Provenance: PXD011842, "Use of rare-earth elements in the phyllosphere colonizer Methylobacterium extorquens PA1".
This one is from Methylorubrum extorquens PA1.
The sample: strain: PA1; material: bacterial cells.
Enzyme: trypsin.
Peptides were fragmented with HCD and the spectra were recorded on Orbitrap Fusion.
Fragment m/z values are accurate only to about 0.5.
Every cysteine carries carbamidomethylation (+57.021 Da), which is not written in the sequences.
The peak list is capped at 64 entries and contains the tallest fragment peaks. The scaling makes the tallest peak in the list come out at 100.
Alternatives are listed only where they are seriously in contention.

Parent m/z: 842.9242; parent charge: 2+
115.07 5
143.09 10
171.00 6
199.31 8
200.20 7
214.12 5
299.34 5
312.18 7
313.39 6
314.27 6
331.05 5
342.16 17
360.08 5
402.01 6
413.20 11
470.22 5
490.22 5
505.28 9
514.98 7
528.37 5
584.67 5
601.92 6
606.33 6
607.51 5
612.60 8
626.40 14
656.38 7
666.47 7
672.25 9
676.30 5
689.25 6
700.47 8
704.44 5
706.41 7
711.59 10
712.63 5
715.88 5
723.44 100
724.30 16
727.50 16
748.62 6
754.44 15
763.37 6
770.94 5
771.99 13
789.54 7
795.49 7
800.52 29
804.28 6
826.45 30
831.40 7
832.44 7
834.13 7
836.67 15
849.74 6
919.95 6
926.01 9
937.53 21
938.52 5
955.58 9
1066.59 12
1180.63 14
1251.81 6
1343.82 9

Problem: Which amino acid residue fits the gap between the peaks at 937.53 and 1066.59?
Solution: Measured gap 129.06 versus residue mass 129.04: a match to glutamate (E).

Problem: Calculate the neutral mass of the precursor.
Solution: The expression (m/z − 1.00728) × 2 evaluates to 1683.834 Da.

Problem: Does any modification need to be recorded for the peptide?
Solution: Yes, it is modified: carbamylation on the N-terminus.

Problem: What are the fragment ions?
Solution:
312.18,y2
413.20,y3
626.40,y6
723.44,y7
836.67,y8
937.53,y9
1066.59,y10
1180.63,y11
1343.82,y12
672.25,y12^2
771.99,y14^2
143.09,b1
214.12,b2
342.16,b3
505.28,b4
706.41,y7-NH3
727.50,y13-H2O^2
831.40,b7-H2O
832.44,b7-NH3
115.07,a1
834.13,parent-H2O^2
724.30,y7 13C
938.52,y9 13C

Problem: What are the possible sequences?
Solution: [Carbamyl]-VAQYNETLPGGVTHR
Posterior probability: 0.85
Runners-up: something else (prob. 0.15)